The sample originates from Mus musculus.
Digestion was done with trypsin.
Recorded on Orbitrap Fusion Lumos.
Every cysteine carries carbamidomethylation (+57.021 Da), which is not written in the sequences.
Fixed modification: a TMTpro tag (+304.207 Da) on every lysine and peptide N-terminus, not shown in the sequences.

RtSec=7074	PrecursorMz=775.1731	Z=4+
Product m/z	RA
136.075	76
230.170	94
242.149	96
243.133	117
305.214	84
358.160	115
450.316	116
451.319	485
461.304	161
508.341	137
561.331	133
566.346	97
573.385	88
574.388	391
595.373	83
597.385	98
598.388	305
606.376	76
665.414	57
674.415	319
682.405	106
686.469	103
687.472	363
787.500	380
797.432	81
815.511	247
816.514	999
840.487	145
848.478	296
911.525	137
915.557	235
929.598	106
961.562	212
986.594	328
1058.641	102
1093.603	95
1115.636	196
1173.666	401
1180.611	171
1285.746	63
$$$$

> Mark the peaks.
136.075: imm(Y), 305.214: cleaved tag, 451.319: y(1)+, 508.341: y(2)+, 561.331: b(3)+, 595.373: y(3)+, 674.415: b(4)+, 682.405: y(4)+, 787.500: b(5)+, 797.432: y(5)+, 915.557: b(6)+, 986.594: b(7)+, 1115.636: b(8)+, 1180.611: y(9)+

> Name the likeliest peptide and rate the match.
AGQILQAELLAVYGADPGTQDSSGK
Assignment confidence: secure, 99%
Also possible: none close
Probable second peptide in the scan: GVLLEIEDLQANQFK (3+), giving 461.304: b(2)+, 574.388: b(3)+, 598.388: y(2)+, 687.472: b(4)+, 816.514: b(5)+, 840.487: y(4)+, 911.525: y(5)+, 929.598: b(6)+, 1058.641: b(7)+, 1173.666: b(8)+